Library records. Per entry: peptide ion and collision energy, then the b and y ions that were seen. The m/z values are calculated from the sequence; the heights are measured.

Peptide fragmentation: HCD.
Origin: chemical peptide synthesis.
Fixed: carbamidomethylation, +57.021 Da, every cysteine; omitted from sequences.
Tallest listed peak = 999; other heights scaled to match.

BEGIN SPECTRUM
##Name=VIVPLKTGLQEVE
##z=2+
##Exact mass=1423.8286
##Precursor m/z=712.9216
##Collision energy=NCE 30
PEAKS
148.0604,87 y1+
213.1598,999 b2+
247.1288,123 y2+
312.2282,170 b3+
376.1714,11 y3+
409.2809,9 b4+
504.2300,11 y4+
522.3650,3 b5+
525.3395,6 b10++
557.3112,245 y10++
589.8608,14 b11++
606.8453,57 y11++
674.3356,4 y6+
751.5076,6 b7+
775.3832,23 y7+
808.5291,4 b8+
903.4782,50 y8+
921.6132,14 b9+
1016.5623,27 y9+
1049.6718,13 b10+
1113.6150,511 y10+
1178.7144,54 b11+
1212.6835,86 y11+
1277.7827,5 b12+
1325.7675,4 y12+
END SPECTRUM

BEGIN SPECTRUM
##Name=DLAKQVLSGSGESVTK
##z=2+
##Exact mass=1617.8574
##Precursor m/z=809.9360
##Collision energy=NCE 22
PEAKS
147.1128,93 y1+
229.1183,100 b2+
248.1605,403 y2+
300.1554,179 b3+
428.2504,272 b4+
434.2609,280 y4+
556.3090,376 b5+
620.3250,210 y6+
655.3774,629 b6+
660.3619,634 y13++
695.8804,674 y14++
707.3570,119 y7+
752.4225,537 y15++
764.3785,633 y8+
768.4614,692 b7+
851.4105,999 y9+
855.4935,419 b8+
964.4946,811 y10+
999.5469,124 b10+
1063.5630,616 y11+
1185.6110,201 b12+
1191.6216,763 y12+
1371.7114,128 b14+
END SPECTRUM

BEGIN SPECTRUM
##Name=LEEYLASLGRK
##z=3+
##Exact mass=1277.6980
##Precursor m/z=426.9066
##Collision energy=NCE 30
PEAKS
147.1128,128 y1+
243.1339,535 b2+
280.6794,178 y5++
316.1979,187 y6++
360.2354,412 y3+
372.1765,91 b3+
372.7400,233 y7++
454.2716,472 y8++
473.3195,266 y4+
518.7929,906 y9++
535.2399,177 b4+
560.3515,959 y5+
583.3142,825 y10++
631.3886,999 y6+
744.4727,465 y7+
907.5359,91 y8+
END SPECTRUM

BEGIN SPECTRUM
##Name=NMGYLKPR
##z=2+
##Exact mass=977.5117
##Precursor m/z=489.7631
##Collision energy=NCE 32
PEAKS
175.1190,72 y1+
246.0907,266 b2+
272.1717,213 y2+
303.1122,122 b3+
338.7107,61 y5++
367.2214,265 y6++
400.2667,142 y3+
432.7416,250 y7++
466.1755,34 b4+
513.3508,243 y4+
676.4141,174 y5+
733.4355,999 y6+
864.4760,56 y7+
END SPECTRUM

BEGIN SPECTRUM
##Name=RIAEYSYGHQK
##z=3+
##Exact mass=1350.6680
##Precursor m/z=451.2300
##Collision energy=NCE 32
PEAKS
147.1128,59 y1+
206.6188,25 y3++
235.1295,15 y4++
270.1924,48 b2+
275.1714,96 y2+
316.6612,64 y5++
341.2296,243 b3+
360.1772,44 y6++
360.6874,32 b6++
412.2303,88 y3+
441.7089,11 y7++
469.2518,348 y4+
470.2722,999 b4+
539.2593,12 b9++
632.3151,261 y5+
633.3355,373 b5+
719.3471,288 y6+
720.3675,281 b6+
882.4105,33 y7+
883.4308,24 b7+
940.4523,70 b8+
END SPECTRUM

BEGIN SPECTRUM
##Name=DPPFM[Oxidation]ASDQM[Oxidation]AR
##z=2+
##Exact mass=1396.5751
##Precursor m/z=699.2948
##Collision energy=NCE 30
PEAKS
175.1190,65 y1+
213.0870,422 b2+
246.1561,48 y2+
310.1397,253 b3+
393.1915,31 y3+
471.1944,37 y8++
521.2501,181 y4+
544.7286,73 y9++
593.2550,880 y10++
604.2436,103 b5+
636.2770,112 y5+
641.7814,999 y11++
675.2807,78 b6+
723.3090,326 y6+
762.3127,37 b7+
794.3461,480 y7+
941.3815,326 y8+
1088.4500,234 y9+
1185.5027,614 y10+
END SPECTRUM

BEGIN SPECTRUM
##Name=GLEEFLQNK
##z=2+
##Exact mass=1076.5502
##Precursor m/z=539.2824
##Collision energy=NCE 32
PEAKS
147.1128,341 y1+
171.1128,999 b2+
261.1557,691 y2+
300.1554,295 b3+
325.1870,125 y5++
389.2143,517 y3+
429.1980,130 b4+
502.2984,719 y4+
649.3668,938 y5+
778.4094,866 y6+
907.4520,908 y7+
END SPECTRUM

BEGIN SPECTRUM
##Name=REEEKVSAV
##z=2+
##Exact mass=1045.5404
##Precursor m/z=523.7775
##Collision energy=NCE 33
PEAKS
118.0863,187 y1+
189.1234,334 y2+
276.1554,231 y3+
386.2034,485 b6++
415.1936,112 b3+
429.7194,484 b7++
465.2380,406 b8++
544.2361,554 b4+
672.3311,999 b5+
771.3995,805 b6+
858.4316,200 b7+
END SPECTRUM

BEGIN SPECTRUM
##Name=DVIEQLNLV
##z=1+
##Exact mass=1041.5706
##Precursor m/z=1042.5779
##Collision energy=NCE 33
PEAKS
215.1026,892 b2+
231.1703,52 y2+
328.1867,999 b3+
345.2133,22 y3+
457.2293,668 b4+
585.2878,398 b5+
698.3719,364 b6+
812.4149,46 b7+
925.4989,128 b8+
END SPECTRUM

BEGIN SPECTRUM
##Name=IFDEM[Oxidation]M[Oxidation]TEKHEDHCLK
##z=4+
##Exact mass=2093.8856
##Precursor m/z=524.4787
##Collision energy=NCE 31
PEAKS
147.1128,162 y1+
260.1969,30 y2+
261.1598,111 b2+
376.1867,28 b3+
401.1816,28 y6++
420.2275,56 y3+
469.7111,97 y7++
530.8951,64 y12+++
533.7585,91 y8++
557.2864,148 y4+
573.9094,91 y13+++
579.2463,52 b9++
598.2798,70 y9++
612.2516,747 y14+++
648.8037,93 y10++
661.2745,999 y15+++
672.3134,83 y5+
722.3214,96 y11++
795.8391,71 y12++
801.3560,56 y6+
860.3604,107 y13++
917.8738,129 y14++
938.4149,39 y7+
END SPECTRUM